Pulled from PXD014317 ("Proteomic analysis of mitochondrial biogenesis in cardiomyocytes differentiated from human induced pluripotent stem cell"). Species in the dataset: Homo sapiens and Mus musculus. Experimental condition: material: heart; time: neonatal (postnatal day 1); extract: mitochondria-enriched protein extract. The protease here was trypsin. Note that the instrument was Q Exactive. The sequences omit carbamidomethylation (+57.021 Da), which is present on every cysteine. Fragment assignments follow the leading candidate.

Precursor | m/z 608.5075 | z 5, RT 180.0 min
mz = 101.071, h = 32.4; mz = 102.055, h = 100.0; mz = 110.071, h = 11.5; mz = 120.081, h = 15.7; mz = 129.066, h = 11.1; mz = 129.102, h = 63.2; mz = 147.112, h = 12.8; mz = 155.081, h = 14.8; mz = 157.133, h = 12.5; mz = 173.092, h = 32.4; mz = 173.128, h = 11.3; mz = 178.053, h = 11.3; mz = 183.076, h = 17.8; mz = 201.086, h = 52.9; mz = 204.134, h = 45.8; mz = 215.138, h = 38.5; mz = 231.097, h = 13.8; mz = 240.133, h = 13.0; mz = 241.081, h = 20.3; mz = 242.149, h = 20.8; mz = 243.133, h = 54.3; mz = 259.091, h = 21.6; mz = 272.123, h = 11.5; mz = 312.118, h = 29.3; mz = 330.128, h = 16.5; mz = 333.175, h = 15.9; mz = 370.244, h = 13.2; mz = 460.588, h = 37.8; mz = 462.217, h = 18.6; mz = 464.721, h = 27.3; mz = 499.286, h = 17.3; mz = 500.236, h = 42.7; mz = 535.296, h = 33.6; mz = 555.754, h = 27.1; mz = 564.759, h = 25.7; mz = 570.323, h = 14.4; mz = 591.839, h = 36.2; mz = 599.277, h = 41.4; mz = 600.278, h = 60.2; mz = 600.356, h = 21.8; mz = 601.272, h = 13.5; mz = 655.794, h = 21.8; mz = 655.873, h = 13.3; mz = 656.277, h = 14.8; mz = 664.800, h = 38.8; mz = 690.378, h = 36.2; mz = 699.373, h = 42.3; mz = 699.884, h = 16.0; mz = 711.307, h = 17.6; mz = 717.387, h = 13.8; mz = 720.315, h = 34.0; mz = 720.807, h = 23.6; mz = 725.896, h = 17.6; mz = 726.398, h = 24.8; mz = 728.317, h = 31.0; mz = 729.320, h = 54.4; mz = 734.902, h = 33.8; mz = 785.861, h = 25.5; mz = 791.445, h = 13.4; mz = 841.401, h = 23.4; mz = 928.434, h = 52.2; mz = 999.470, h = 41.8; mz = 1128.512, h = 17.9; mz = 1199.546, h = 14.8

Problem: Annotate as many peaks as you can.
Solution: 147.112 -> y1 +K | 204.134 -> y2 +G | 333.175 -> y3 +E | 462.217 -> y4 +E | 599.277 -> y5 +H | 728.317 -> y6 +E | 841.401 -> y7 +L | 928.434 -> y8 +S | 464.721 -> y8^2 | 999.470 -> y9 +A | 500.236 -> y9^2 | 1128.512 -> y10 +E | 564.759 -> y10^2 | 1199.546 -> y11 +A | 600.278 -> y11^2 | 664.800 -> y12^2 +E | 729.320 -> y13^2 +E | 785.861 -> y14^2 +L | 370.244 -> b3 +KQL | 499.286 -> b4 +E | 570.323 -> b5 +A | 535.296 -> b9^2 | 591.839 -> b10^2 +L | 655.873 -> b11^2 +Q | 734.902 -> b13^2 +SA | 791.445 -> b14^2 +L | 129.102 -> y1-18 | 555.754 -> y10-18^2 | 655.794 -> y12-18^2 | 720.315 -> y13-18^2 | 720.807 -> y13-17^2 | 240.133 -> b2-17 | 120.081 -> b2-18^2 | 690.378 -> b12-18^2 | 725.896 -> b13-18^2 | 173.092 -> int. EA-28 | 183.076 -> int. EA-18 | 201.086 -> int. EA | 215.138 -> int. LE-28 | 231.097 -> int. EE-28 | 241.081 -> int. EE-18 | 242.149 -> int. QL | 243.133 -> int. LE | 259.091 -> int. EE | 272.123 -> int. AEA | 312.118 -> int. EAE-18 | 330.128 -> int. EAE | 101.071 -> immonium Q | 102.055 -> immonium E | 110.071 -> immonium H | 726.398 -> b13-18^2 M+1

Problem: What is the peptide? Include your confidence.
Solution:
1) KQLEAEKLELQSALEEAEASLEHEEGK	99%

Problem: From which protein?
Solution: Myosin-7 (Myh7, Q91Z83, Mus musculus), residues 1531 to 1557.